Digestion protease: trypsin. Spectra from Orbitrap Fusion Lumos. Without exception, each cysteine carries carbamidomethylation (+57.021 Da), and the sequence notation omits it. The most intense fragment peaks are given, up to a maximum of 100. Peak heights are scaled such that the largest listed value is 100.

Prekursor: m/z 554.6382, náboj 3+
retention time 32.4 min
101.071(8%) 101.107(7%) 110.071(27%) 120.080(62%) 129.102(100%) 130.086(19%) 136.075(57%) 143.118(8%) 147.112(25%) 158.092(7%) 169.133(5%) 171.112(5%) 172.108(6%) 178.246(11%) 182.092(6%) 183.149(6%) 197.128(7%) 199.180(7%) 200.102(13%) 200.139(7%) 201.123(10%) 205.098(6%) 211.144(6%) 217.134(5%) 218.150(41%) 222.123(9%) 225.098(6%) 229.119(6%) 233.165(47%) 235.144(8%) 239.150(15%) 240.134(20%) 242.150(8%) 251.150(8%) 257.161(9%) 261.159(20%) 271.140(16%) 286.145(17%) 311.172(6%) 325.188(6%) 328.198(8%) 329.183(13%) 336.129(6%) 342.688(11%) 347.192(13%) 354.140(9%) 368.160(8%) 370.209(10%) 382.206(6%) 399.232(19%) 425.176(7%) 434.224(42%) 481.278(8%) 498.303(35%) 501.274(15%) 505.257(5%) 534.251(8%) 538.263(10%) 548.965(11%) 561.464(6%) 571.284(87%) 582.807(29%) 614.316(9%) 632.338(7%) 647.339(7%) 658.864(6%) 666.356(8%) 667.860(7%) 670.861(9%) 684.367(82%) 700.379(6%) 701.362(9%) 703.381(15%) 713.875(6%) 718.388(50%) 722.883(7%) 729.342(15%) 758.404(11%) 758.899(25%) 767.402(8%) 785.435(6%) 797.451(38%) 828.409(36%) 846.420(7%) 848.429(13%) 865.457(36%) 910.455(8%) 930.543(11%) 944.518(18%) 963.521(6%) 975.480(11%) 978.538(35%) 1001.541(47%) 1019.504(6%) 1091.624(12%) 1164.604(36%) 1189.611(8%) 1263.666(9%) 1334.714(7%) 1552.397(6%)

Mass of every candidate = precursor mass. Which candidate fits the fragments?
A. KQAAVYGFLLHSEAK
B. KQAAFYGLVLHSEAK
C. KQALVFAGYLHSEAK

Chosen: A (KQAAVYGFLLHSEAK).

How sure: almost certain
Marked peaks: imm Q = 101.071; a1 = 101.107; imm H = 110.071; b2-H2O++ = 120.080; y1-H2O = 129.102; y1-NH3 = 130.086; imm Y = 136.075; internal AV-CO = 143.118; y1 = 147.112; internal AV = 171.112; internal QA-CO = 172.108; internal QA = 200.102; y2-H2O = 200.139; y2-NH3 = 201.123; internal GF = 205.098; y2 = 218.150; internal HS = 225.098; internal FL-CO = 233.165; b2-H2O = 239.150; b2-NH3 = 240.134; internal AAV = 242.150; internal LH = 251.150; b2 = 257.161; internal FL = 261.159; internal QAA = 271.140; y5++ = 286.145; b3-NH3 = 311.172; b3 = 328.198; y3-H2O = 329.183; internal HSE-H2O = 336.129; y6++ = 342.688; y3 = 347.192; internal HSE = 354.140; internal YGF = 368.160; internal QAAV = 370.209; b4-NH3 = 382.206; b4 = 399.232; internal HSEA = 425.176; y4 = 434.224; b5-NH3 = 481.278; b5 = 498.303; y9++ = 501.274; precursor-NH3+++ = 548.965; y5 = 571.284; y10++ = 582.807; y11++ = 632.338; y6-H2O = 666.356; y12++ = 667.860; y6 = 684.367; b7-H2O = 700.379; b7-NH3 = 701.362; y13++ = 703.381; b13-H2O++ = 713.875; b7 = 718.388; b13++ = 722.883; b14++ = 758.404; y14-NH3++ = 758.899; y14++ = 767.402; y7 = 797.451; b8-NH3 = 848.429; b8 = 865.457; y8 = 944.518; b9 = 978.538; y9 = 1001.541; b10 = 1091.624; y10 = 1164.604; y11 = 1263.666; y12 = 1334.714